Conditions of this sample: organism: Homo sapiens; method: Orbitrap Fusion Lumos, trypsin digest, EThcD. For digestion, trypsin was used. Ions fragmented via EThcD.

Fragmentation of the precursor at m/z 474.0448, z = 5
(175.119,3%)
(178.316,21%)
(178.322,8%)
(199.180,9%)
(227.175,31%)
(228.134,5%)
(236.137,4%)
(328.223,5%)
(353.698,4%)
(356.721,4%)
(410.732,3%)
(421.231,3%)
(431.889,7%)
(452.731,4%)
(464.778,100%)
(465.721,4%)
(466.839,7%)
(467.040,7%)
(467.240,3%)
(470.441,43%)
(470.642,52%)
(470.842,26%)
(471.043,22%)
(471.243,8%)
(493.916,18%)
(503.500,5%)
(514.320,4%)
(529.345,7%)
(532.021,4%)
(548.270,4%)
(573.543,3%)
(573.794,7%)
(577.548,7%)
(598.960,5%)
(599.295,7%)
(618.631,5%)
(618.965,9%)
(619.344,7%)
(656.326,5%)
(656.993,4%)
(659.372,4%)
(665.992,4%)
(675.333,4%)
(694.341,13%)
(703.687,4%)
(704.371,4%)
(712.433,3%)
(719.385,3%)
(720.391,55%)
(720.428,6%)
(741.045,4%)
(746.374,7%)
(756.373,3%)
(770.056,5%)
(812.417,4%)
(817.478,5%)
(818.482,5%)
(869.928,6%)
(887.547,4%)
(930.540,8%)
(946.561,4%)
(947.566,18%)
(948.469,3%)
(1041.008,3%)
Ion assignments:
p-17(5+)	470.642
p-18(5+)	470.441
p-17(5+)+i	470.842
p-17(5+)+2i	471.043
y13(3+)	493.916
c18(3+)	694.341
y16(3+)	618.965
p-17(5+)+3i	471.243
y12(3+)	431.889
c4	529.345
c14(2+)	869.928
c15(3+)	618.631
a3	328.223
c16(3+)	656.326
internal LGG	228.134
z9(2+)	465.721
z5	514.320
c13(2+)	812.417
b6-18(2+)	353.698
z19(3+)	741.045
c17(3+)	675.333
y14(3+)	548.270
c11(2+)	719.385
c18(2+)	1041.008
Likeliest peptide: ELLRDPYWPLHADDDLGGRK 99%
Matched intensity: 40%; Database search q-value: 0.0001; Neutral mass: 2365.188 Da